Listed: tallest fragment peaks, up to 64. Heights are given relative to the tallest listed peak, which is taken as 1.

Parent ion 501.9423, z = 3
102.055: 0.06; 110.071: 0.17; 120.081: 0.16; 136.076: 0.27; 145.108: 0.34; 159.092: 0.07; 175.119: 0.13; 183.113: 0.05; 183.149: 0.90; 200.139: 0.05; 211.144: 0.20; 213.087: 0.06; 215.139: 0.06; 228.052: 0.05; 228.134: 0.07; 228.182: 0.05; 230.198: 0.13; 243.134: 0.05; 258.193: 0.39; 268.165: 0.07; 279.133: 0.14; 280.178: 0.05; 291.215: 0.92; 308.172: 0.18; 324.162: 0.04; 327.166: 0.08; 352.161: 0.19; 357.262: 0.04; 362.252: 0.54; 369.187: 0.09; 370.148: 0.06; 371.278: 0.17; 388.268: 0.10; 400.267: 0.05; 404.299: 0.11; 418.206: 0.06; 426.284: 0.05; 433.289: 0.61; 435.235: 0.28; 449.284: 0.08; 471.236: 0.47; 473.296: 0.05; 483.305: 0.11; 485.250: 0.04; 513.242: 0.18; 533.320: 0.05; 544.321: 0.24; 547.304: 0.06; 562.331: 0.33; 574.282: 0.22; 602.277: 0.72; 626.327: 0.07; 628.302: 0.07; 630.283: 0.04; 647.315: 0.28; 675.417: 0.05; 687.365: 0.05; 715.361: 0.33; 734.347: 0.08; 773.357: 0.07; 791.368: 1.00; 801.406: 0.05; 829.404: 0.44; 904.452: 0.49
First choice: [iTRAQ4plex]-YYMLNIEAAK[iTRAQ4plex]
Assignment confidence: 0.99
Calculated mass: 1502.8047 Da | Precursor mass error: +0.3 ppm | Explained intensity: 48% | Bond coverage: 9 of 9 | Protein: Sorting nexin-5 (Snx5, Q9D8U8) | Location: 297-306 | Taxon: Mus musculus | Observed mass: 1502.805 Da | Residues whose order the peaks leave open: none
Explained peaks: imm(E) at 102.055, imm(Y) at 136.076, intact tag at 145.108, int(LN-CO) at 200.139, int(IE-CO) at 215.139, int(LN) at 228.134, int(IE) at 243.134, a1 at 280.178, y1 at 291.215, b1 at 308.172, y2 at 362.252, y3 at 433.289, b2 at 471.236, y4-H2O at 544.321, y4 at 562.331, a3 at 574.282, b3 at 602.277, y5 at 675.417, a4 at 687.365, b4 at 715.361, a5 at 801.406, b5 at 829.404

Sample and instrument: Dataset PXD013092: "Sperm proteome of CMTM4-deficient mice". Taxonomy: Mus musculus. Sample conditions: material: sperm; itraq mix: Cmtm4 knockout and wild type. Digestion enzyme: trypsin. Acquisition was done on Q Exactive.